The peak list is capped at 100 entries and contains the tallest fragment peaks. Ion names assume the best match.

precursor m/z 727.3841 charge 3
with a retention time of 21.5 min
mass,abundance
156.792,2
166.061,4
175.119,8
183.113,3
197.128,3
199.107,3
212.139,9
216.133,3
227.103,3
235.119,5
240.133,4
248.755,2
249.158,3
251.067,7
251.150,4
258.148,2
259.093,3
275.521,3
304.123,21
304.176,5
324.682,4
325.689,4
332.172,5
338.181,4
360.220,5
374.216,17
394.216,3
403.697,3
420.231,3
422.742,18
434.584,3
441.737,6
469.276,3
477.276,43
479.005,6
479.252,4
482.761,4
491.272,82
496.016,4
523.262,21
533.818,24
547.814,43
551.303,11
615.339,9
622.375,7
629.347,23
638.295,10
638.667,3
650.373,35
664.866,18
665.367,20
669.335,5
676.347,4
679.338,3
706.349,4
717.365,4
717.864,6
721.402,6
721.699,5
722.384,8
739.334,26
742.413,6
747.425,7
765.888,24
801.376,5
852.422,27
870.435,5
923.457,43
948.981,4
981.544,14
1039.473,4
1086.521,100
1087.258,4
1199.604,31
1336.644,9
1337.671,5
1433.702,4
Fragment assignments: 175.119 is y1 | 338.181 is y2 | 523.262 is y4 | 638.295 is y5 | 739.334 is y6 | 852.422 is y7 | 923.457 is y8 | 1086.521 is y9 | 1199.604 is y10 | 1433.702 is y12 | 717.365 is y12^2 | 765.888 is y13^2 | 551.303 is b4 | 650.373 is b5 | 325.689 is b5^2 | 747.425 is b6 | 374.216 is b6^2 | 422.742 is b7^2 | 981.544 is b8 | 491.272 is b8^2 | 547.814 is b9^2 | 629.347 is b10^2 | 664.866 is b11^2 | 721.402 is b12^2 | 482.761 is b8-17^2 | 622.375 is a5 | 721.699 is p-17^3 | 197.128 is int(VP) | 235.119 is int(PH) | 251.150 is int(HI) | 332.172 is int(PPH) | 665.367 is b11^2 13C | 717.864 is y12^2 13C
Possible identities:
1. KRHEVPPHIYAITDNAYR, 99%
Molecular formula: C98H150N30O27
Error: +0.8 ppm
Matched intensity: 71%
Order not shown by the fragments: K1-E4, N15-A16

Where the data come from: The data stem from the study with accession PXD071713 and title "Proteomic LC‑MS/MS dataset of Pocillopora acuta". The specimen is from Pocillopora acuta. Sample conditions: material: whole larvae (pool of 10); time: planula larva. Protein digestion was performed with trypsin. The spectra come from Q Exactive HF, and fragmentation was by HCD.